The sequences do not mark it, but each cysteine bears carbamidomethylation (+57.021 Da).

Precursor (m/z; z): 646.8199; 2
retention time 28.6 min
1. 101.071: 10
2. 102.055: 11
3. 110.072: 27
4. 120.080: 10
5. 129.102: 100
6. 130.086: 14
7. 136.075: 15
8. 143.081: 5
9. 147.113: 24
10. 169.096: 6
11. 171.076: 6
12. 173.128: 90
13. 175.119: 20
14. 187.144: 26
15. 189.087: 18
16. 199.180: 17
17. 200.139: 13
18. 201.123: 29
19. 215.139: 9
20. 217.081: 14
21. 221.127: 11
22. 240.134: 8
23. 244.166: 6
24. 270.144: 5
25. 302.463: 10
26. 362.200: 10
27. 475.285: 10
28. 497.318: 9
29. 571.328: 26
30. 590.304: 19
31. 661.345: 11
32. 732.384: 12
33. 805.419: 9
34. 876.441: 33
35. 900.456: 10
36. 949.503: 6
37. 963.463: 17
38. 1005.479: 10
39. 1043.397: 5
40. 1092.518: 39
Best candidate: SISEGSAADLSQK (confident, 99%)
Precursor error: -0.3 ppm; Backbone bonds with an ion: 9 of 12; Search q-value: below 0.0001; Observed mass: 1291.625 Da; Order taken from the database: S1-I2, G5-S6, S11-Q12
Annotated peaks:
imm(Q) 101.071
imm(E) 102.055
y1-H2O 129.102
y1-NH3 130.086
internal AA 143.081
y1 147.113
a2 173.128
internal SE-CO 189.087
b2 201.123
internal SE 217.081
b3-H2O 270.144
y3 362.200
y4 475.285
y5 590.304
y6 661.345
y7 732.384
y9 876.441
y10 1005.479
y11 1092.518

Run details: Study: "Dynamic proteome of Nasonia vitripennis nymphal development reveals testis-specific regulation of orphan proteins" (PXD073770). This one is from Nasonia vitripennis. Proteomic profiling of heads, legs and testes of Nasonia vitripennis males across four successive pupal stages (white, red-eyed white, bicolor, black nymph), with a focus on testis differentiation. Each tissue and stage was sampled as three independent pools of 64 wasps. Peptides were generated by digestion with trypsin. Instrument | Q Exactive HF.